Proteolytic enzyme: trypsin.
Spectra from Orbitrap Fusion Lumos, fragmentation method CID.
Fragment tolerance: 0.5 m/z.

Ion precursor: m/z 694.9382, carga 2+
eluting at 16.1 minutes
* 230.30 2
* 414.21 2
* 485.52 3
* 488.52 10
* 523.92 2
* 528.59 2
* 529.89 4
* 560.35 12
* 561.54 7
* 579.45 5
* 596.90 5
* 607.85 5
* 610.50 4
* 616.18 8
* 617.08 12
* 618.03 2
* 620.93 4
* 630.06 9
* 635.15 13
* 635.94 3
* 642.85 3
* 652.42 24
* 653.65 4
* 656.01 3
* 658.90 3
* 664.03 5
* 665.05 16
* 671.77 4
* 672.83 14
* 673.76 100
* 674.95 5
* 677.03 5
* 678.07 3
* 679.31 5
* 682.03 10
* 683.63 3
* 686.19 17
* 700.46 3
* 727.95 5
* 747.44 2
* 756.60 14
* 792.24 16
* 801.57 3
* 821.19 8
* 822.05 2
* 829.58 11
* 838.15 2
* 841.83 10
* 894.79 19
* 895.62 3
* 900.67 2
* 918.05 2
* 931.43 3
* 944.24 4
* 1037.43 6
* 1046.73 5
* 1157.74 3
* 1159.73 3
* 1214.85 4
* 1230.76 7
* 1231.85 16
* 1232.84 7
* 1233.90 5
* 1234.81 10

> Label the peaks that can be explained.
mz,ion
414.21,y4-H2O
523.92,y8²⁺
560.35,y6
683.63,b2-NH3
686.19,prec-H2O²⁺
700.46,b2
801.57,a3
829.58,b3
900.67,b4
1046.73,y8
1157.74,b7
1214.85,b8

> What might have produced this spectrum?
[TMT6plex]-LK[TMT6plex]EAGTVGR [0.99]

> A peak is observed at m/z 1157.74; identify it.
The peak at m/z 1157.74 is the ion b7, which here means the first 7 residues (LKEAGTV), charge 1+.

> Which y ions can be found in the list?
y6 and y8.